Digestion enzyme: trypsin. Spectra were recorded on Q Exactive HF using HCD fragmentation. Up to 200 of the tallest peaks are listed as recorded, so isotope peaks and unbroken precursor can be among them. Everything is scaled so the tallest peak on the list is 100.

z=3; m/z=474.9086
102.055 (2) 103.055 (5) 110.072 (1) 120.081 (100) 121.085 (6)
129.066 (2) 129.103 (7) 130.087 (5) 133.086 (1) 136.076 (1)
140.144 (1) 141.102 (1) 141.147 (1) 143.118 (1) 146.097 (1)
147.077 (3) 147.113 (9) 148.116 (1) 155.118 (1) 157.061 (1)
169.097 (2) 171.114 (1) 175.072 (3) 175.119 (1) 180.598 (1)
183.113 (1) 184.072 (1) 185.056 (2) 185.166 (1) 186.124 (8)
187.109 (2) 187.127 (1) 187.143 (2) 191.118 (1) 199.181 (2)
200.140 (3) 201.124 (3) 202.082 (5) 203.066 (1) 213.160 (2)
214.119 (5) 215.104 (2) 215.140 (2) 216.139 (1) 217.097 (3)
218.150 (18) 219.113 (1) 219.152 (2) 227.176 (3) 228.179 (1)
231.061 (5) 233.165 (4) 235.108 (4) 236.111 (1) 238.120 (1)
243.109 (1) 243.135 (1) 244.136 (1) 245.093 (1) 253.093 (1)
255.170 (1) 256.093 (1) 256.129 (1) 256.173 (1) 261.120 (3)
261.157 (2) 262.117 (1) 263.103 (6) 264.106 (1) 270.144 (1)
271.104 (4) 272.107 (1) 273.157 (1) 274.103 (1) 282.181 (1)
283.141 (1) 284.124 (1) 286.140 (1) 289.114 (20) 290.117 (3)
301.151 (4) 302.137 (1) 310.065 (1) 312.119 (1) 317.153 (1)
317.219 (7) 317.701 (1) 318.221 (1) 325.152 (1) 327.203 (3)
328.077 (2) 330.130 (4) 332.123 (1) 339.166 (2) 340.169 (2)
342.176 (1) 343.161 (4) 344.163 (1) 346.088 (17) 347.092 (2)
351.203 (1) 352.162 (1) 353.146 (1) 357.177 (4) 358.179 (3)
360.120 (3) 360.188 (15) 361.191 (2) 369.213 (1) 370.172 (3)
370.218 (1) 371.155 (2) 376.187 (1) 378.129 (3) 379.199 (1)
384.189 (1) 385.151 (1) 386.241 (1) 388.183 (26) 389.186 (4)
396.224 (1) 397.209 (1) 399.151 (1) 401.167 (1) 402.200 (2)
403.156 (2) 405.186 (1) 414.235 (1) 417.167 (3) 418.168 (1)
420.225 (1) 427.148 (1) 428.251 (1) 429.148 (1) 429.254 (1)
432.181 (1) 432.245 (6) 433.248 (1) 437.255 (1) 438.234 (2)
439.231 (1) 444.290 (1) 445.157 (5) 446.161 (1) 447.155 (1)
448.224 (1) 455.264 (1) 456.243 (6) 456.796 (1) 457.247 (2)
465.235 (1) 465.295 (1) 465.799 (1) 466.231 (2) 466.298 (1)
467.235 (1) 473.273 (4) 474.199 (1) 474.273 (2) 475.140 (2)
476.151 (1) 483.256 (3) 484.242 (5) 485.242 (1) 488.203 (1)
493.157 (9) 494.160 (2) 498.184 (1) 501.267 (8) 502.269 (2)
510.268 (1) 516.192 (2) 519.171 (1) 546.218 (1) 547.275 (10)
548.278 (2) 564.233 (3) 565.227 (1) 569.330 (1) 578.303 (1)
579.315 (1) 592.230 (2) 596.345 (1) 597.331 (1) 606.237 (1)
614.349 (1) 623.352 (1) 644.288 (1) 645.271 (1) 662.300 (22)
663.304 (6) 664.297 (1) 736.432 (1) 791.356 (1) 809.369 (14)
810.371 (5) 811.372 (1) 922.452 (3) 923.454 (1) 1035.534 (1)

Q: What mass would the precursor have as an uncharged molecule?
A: Take the m/z, subtract 1.00728, multiply what remains by 3, and you get 1421.704 Da.

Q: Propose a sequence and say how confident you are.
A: SSNVLLFDDDVAK, very high

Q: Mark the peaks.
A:
imm(F)	120.081
imm(F)+i	121.085
y1-H2O	129.103
y1-NH3	130.087
internal-VA-CO	143.118
a2	147.077
y1	147.113
y1+i	148.116
b2-H2O	157.061
internal-VA	171.114
b2	175.072
internal-SN-H2O	184.072
internal-VL-CO	185.166
internal-NV-CO	186.124
internal-DV-CO	187.109
internal-NV-CO+i	187.127
internal-LL-CO	199.181
y2-H2O	200.140
y2-NH3	201.124
internal-SN	202.082
internal-DD-CO	203.066
internal-VL	213.160
internal-NV	214.119
internal-DV	215.104
y2	218.150
y2+i	219.152
internal-LL	227.176
internal-LL+i	228.179
internal-DD	231.061
internal-FD-CO	235.108
internal-FD-CO+i	236.111
a3	261.120
internal-FD	263.103
internal-FD+i	264.106
b3-H2O	271.104
b3-H2O+i	272.107
internal-SNV-H2O	283.141
internal-DVA	286.140
b3	289.114
b3+i	290.117
internal-SNV	301.151
y3	317.219
y3+i	318.221
internal-NVL	327.203
internal-DDV	330.130
internal-DDD	346.088
internal-DDD+i	347.092
a4	360.188
a4+i	361.191
b4-H2O	370.172
b4-NH3	371.155
internal-LFD	376.187
internal-FDD	378.129
b4	388.183
b4+i	389.186
internal-DDVA	401.167
y7²⁺	405.186
y4-H2O	414.235
y4	432.245
y4+i	433.248
internal-DDDV	445.157
internal-DDDV+i	446.161
a5	473.273
a5+i	474.273
b5-H2O	483.256
b5-NH3	484.242
b5-NH3+i	485.242
internal-FDDD	493.157
internal-FDDD+i	494.160
b5	501.267
b5+i	502.269
y5	547.275
y5+i	548.278
b6-H2O	596.345
b6-NH3	597.331
b6	614.349
y6-H2O	644.288
y6-NH3	645.271
y6	662.300
y6+i	663.304
y7-H2O	791.356
y7	809.369
y7+i	810.371
y7+2i	811.372
y8	922.452
y8+i	923.454
y9	1035.534